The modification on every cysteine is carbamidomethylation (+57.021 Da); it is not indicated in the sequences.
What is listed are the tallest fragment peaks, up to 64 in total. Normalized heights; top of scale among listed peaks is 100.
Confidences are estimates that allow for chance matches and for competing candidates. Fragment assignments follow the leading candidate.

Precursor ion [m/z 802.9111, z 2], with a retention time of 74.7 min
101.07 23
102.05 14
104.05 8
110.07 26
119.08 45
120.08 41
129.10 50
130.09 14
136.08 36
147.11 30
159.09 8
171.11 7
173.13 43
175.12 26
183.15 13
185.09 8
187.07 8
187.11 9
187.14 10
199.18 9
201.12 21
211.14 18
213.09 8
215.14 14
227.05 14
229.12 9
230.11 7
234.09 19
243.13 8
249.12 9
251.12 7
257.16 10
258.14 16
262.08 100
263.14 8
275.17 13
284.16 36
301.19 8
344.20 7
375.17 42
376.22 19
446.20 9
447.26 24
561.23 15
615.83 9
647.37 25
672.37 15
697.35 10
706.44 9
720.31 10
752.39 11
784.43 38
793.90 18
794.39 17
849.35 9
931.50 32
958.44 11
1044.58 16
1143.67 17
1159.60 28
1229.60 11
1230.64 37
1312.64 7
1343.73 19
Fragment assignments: 101.07 immonium Q | 110.07 immonium H | 120.08 immonium F | 129.10 y1-H2O | 130.09 y1-NH3 | 147.11 y1 | 173.13 int SI-CO | 187.07 int AD | 201.12 int SI | 229.12 int DL | 230.11 int TQ | 234.09 a2 | 257.16 y2-H2O | 258.14 y2-NH3 | 262.08 b2 | 275.17 y2 | 375.17 b3 | 376.22 y3 | 446.20 b4 | 447.26 y4 | 561.23 b5 | 615.83 y11²⁺ | 647.37 y6 | 672.37 y12²⁺ | 752.39 y13²⁺ | 784.43 y7 | 793.90 precursor-H2O²⁺ | 794.39 precursor-NH3²⁺ | 931.50 y8 | 958.44 b8 | 1044.58 y9 | 1159.60 y10 | 1229.60 b11 | 1230.64 y11 | 1312.64 b12-H2O | 1343.73 y12
Call: TCLADLFHSIATQK
Chance of being right: 0.99
Calculated monoisotopic mass: 1603.8028 Da
Matched intensity: 68%
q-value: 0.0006
Observed mass: 1603.808 Da
Cleavage: one end was not made by the enzyme
Residues the ladder does not order: S9-I10

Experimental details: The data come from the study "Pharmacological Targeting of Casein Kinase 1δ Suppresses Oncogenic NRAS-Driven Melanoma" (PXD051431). Sample organism: Homo sapiens. Recorded for this sample: material: cells; treatment: bait: FLAG-S-USP46; extract: tandem affinity purification (anti-FLAG then S-protein). The enzyme used for digestion was trypsin. The fragmentation method was HCD, and the measurements were made on Q Exactive.